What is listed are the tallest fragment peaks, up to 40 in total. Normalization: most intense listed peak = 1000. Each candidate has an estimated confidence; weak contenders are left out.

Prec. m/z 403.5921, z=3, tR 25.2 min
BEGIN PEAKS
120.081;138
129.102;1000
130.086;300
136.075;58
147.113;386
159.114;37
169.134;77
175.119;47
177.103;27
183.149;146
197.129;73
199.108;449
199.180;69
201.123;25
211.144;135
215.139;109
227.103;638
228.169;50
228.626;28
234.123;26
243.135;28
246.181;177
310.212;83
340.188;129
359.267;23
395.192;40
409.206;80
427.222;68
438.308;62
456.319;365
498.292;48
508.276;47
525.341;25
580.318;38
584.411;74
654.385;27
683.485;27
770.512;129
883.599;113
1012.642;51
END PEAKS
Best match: VPELSVKPIVK
ID confidence: almost certain, 99%
Other possibilities: n/a
Mods: none; Molecular formula: C57H101N13O15; Theoretical neutral mass: 1207.7540 Da; Precursor mass error: +0.4 ppm; Matched intensity: 60%
Fragment ions: 147.113 -> y(1), 246.181 -> y(2), 359.267 -> y(3), 456.319 -> y(4), 584.411 -> y(5), 683.485 -> y(6), 770.512 -> y(7), 883.599 -> y(8), 1012.642 -> y(9), 197.129 -> b(2), 129.102 -> y(1)-18, 130.086 -> y(1)-17, 228.169 -> y(2)-18, 438.308 -> y(4)-18, 508.276 -> b(5)-18, 169.134 -> a(2), 310.212 -> internal PIV, 340.188 -> internal PEL, 427.222 -> internal PELS, 654.385 -> internal PELSVK

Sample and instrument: For digestion, trypsin was used. Instrument: Q Exactive HF; fragmentation: HCD.